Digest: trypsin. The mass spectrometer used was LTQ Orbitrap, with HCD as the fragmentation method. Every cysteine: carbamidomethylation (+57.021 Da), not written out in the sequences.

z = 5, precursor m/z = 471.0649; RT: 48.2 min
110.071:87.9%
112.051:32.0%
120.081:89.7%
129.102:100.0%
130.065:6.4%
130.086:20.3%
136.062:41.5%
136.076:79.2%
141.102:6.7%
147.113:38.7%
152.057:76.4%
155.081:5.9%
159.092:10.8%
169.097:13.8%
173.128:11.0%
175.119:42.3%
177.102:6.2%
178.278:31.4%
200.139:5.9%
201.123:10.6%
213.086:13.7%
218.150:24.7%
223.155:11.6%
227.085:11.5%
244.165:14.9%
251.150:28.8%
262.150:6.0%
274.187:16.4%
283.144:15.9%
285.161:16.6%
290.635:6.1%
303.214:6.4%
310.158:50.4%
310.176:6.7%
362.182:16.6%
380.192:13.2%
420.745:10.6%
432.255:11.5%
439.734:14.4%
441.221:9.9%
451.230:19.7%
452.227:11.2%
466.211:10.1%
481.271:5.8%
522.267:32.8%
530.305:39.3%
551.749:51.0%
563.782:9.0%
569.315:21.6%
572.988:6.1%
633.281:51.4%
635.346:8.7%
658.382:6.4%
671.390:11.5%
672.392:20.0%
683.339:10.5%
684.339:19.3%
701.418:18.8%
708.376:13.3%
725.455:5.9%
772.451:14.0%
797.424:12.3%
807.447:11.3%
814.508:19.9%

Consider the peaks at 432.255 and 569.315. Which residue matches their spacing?
A residue mass of 137.059, that of histidine (H), matches the observed gap of 137.060.

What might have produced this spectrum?
* HLEAALVKRPNPDILDHERK (near certain)

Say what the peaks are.
| m/z | ion |
|---|---|
| 147.113 | y1 |
| 303.214 | y2 |
| 432.255 | y3 |
| 569.315 | y4 |
| 285.161 | y4++ |
| 684.339 | y5 |
| 797.424 | y6 |
| 572.988 | y14+++ |
| 251.150 | b2 |
| 380.192 | b3 |
| 451.230 | b4 |
| 522.267 | b5 |
| 635.346 | b6 |
| 481.271 | b13+++ |
| 129.102 | y1-H2O |
| 130.086 | y1-NH3 |
| 362.182 | b3-H2O |
| 223.155 | a2 |
| 110.071 | imm H |

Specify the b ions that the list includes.
b2, b3, b4, b5, b6 and b13.